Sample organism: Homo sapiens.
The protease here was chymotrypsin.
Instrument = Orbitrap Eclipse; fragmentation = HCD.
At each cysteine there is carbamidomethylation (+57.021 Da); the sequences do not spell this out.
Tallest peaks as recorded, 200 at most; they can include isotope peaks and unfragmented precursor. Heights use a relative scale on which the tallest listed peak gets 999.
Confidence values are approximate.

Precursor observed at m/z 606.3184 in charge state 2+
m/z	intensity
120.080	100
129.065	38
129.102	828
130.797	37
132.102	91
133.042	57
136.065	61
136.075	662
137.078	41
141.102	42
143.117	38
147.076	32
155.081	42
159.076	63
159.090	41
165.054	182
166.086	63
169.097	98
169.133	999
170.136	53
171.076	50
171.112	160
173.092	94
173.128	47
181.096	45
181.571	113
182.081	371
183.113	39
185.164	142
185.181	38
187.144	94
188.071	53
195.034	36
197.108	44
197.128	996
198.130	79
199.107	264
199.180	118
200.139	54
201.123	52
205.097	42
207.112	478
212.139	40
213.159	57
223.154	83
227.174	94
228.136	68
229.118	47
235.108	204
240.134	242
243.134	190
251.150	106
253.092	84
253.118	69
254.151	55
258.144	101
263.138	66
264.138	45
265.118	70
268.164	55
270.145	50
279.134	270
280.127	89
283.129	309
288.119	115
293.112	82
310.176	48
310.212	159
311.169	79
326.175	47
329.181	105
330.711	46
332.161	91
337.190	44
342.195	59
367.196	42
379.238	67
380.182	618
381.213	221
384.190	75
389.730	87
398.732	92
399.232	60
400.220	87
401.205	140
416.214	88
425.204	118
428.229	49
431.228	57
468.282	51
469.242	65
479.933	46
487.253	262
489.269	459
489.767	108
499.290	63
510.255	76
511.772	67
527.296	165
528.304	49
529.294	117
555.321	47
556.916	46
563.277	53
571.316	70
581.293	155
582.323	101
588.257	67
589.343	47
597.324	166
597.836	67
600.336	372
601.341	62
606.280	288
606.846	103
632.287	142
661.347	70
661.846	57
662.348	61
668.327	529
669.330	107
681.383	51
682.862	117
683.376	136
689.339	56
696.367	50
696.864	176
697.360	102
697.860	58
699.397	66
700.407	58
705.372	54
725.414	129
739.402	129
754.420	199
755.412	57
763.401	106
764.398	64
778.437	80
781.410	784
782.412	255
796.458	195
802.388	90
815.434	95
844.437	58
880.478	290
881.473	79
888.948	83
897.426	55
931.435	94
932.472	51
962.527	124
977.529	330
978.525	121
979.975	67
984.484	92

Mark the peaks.
182.081 → y1 +Y
253.118 → y2 +A
381.213 → y3 +K
510.255 → y4 +E
581.293 → y5 +A
668.327 → y6 +S
781.410 → y7 +I
880.478 → y8 +V
977.529 → y9 +P
489.269 → y9^2
235.108 → b2 +YA
332.161 → b3 +P
431.228 → b4 +V
563.277 → y5-H2O
763.401 → y7-H2O
207.112 → a2
268.164 → int. APV
288.119 → int. SAE
310.212 → int. PVI
311.169 → int. AEK-H2O
329.181 → int. AEK
400.220 → int. AEKA
401.205 → int. ISAE
416.214 → int. SAEK
468.282 → int. PVISA
597.324 → int. PVISAE
136.075 → Imm-Y
137.078 → Imm-Y isotope
489.767 → y9^2 isotope
669.330 → y6 isotope
764.398 → y7-H2O isotope
782.412 → y7 isotope
978.525 → y9 isotope

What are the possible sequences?
1. YAPVISAEKAY 0.99

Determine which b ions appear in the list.
b2, b3 and b4.

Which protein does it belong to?
Tubulin alpha-1A chain (TUBA1A, Q71U36), residues 272 to 282 (not unique: other genes encoding it, 5).

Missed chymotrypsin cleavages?
Missed after Y1; count 1.